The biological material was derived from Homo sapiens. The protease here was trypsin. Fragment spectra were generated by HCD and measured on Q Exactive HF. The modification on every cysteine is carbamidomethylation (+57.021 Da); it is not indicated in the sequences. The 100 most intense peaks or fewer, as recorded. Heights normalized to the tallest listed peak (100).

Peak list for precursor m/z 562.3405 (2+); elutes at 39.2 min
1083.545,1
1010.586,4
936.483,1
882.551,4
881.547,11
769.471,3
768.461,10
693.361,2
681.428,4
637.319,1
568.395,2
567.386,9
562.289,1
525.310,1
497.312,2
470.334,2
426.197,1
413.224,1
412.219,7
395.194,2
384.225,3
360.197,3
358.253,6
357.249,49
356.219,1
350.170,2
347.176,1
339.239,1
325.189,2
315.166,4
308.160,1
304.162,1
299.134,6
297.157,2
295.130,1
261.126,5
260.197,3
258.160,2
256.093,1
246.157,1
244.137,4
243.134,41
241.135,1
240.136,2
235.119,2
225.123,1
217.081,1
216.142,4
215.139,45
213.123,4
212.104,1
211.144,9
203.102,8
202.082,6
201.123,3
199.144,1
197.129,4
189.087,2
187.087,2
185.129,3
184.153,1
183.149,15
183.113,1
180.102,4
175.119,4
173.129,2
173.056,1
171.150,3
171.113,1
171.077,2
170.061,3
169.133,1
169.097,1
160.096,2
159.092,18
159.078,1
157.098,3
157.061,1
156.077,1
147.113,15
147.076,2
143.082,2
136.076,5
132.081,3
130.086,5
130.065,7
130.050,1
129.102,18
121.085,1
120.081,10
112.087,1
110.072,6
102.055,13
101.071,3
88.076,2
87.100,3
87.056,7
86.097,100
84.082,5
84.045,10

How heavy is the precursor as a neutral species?
Subtract 1.00728 from the m/z and multiply the result by 2: 1122.666 Da.

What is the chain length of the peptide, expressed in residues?
10 residues in total.

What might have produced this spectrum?
- LEISNPIPIK: 0.99

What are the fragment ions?
86.097 -> imm L/I; 357.249 -> y3; 215.139 -> a2; 243.134 -> b2; 129.102 -> y1-H2O; 183.149 -> int(PI-CO); 147.113 -> y1; 102.055 -> imm E; 881.547 -> y8; 768.461 -> y7; 84.045 -> imm E-H2O; 211.144 -> int(PI); 567.386 -> y5; 87.056 -> imm N; 412.219 -> int(ISNP); 358.253 -> y3 M+1; 299.134 -> int(SNP); 202.082 -> int(SN); 130.086 -> y1-NH3; 84.082 -> imm K-NH3; 216.142 -> a2 M+1; 882.551 -> y8 M+1; 681.428 -> y6; 244.137 -> b2 M+1; 315.166 -> int(ISN); 1010.586 -> y9; 87.100 -> imm L/I M+1; 201.123 -> int(IS); 260.197 -> y2; 297.157 -> int(ISN-H2O); 325.189 -> int(NPI); 173.129 -> int(IS-CO); 470.334 -> y4; 568.395 -> y5 M+1; 339.239 -> y3-H2O; 225.123 -> b2-H2O; 183.113 -> int(IS-H2O); 184.153 -> int(PI-CO) M+1; 356.219 -> b3; 637.319 -> b6-NH3; 212.104 -> int(NP); 413.224 -> int(ISNP) M+1

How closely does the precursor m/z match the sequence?
Theoretical m/z = 562.3397, thus error = +1.4 ppm.

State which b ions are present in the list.
b2 and b3.

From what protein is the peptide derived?
Unconventional myosin-XVIIIa (MYO18A, Q92614), residues 60 to 69.